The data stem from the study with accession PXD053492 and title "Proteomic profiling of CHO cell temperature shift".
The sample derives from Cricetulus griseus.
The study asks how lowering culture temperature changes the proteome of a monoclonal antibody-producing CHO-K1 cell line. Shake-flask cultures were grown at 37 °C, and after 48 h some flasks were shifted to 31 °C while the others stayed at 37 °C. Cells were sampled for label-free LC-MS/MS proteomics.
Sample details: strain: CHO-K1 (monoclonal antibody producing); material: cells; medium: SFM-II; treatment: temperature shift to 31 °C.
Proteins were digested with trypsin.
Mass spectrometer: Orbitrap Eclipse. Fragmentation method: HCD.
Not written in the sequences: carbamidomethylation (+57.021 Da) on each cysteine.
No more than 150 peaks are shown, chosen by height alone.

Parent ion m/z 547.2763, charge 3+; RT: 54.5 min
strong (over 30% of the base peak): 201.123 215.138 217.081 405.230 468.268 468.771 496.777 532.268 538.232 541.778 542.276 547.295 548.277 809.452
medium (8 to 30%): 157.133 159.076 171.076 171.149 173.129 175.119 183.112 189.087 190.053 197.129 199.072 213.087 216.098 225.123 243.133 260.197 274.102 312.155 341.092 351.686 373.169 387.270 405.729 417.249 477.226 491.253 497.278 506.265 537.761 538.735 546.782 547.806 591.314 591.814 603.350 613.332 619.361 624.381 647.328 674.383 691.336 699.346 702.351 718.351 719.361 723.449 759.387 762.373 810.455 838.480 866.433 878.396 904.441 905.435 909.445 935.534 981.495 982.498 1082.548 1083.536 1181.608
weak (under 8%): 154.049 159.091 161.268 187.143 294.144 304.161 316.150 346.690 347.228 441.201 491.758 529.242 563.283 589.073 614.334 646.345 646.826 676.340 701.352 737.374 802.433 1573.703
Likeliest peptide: EISEVTGDPVHESIK (99%)
Monoisotopic mass: 1638.8101 Da; Explained intensity: 32%; Cleavages seen: 8 of 14; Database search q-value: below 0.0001; Measured neutral mass: 1638.807 Da
Matched peaks:
215.138: a2
225.123: b2-H2O
243.133: b2
260.197: y2
274.102: int. TGD
312.155: b3-H2O
316.150: int. SEV
347.228: y3
373.169: int. VTGD
405.230: y7++
405.729: y7++ iso1
441.201: b4-H2O
491.253: y9++
491.758: y9++ iso1
541.778: y10++
542.276: y10++ iso1
591.314: y11++
591.814: y11++ iso1
613.332: y5
614.334: y5 iso1
646.826: y12-H2O++
647.328: y12-NH3++
699.346: y13++
809.452: y7
810.455: y7 iso1
981.495: y9
982.498: y9 iso1
1082.548: y10
1181.608: y11